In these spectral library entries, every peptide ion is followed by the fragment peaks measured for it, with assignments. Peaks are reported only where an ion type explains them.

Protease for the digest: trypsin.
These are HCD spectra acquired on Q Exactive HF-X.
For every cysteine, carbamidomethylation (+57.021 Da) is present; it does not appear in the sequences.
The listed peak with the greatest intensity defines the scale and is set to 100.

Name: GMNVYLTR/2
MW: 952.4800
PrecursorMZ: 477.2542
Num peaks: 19
104.055 4 M immonium
136.078 12 Y immonium
161.077 46 a2
175.122 16 y1
186.126 27 internal NV-28
189.072 25 b2
214.121 10 internal NV
259.144 7 y2-17
276.171 14 y2
303.116 31 b3
374.191 7 a4
389.256 32 y3
402.186 4 b4
468.250 5 p-18(2+)
534.312 8 y4-18
552.322 100 y4
651.396 29 y5
748.407 14 y6-17
765.436 60 y6
P(correct): 99%

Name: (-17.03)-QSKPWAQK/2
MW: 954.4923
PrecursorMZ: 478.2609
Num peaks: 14
101.073 6 Q immonium
129.104 100 y1-18
130.088 20 y1-17
147.115 35 y1
258.149 12 y2-17
275.175 5 y2
315.177 5 y5(2+)
327.172 5 b3
346.214 13 y3
469.750 7 p-17(2+)
532.296 8 y4
629.350 40 y5
681.345 6 b6
809.400 4 b7
P(correct): 99%

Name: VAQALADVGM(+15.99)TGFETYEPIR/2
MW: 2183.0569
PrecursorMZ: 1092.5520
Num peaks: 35
101.073 37 Q immonium
136.078 23 Y immonium
157.136 19 internal AL-28
171.116 17 b2
175.122 39 y1
185.131 35 internal AL
200.106 37 internal AQ
271.145 25 internal AQA
299.176 73 b3
313.193 17 internal QAL
370.214 72 b4
384.230 34 internal AQAL
385.263 92 y3
466.271 18 b5-17
483.301 48 b5
514.309 31 y4
554.343 26 b6
669.366 50 b7
677.377 17 y5
768.435 21 b8
778.421 36 y6
907.455 23 y7
1054.529 19 y8
1083.555 17 p-18(2+)
1111.559 46 y9
1112.547 16 b12-18
1212.611 37 y10
1295.648 14 y11-64
1352.666 54 y12-64
1359.659 19 y11
1416.667 100 y12
1515.730 38 y13
1566.770 28 y14-64
1630.763 44 y14
1701.801 49 y15
P(correct): 99%

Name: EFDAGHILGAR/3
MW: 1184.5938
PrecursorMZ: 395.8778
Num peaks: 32
102.057 10 a1
110.073 40 H immonium
112.089 4 R-17 immonium
120.083 100 F immonium
158.095 16 y1-17
159.079 15 internal DA-28
167.095 11 internal GH-28
175.122 65 y1
187.074 7 internal DA
195.091 34 internal GH
223.159 8 internal HI-28
249.127 25 a2
251.154 6 internal HI
259.112 29 b2-18
263.106 5 internal FD
266.128 19 internal AGH
286.155 5 y3-17
303.182 48 y3
308.176 12 internal GHI
333.711 49 y6(2+)
362.222 42 y7(2+)
374.141 12 b3-18
381.157 24 internal DAGH
397.741 42 y8(2+)
416.268 85 y4
446.249 12 y9-18(2+)
455.255 64 y9(2+)
528.789 5 y10(2+)
529.354 83 y5
639.264 5 b6-18
666.415 9 y6
723.434 12 y7
P(correct): 99%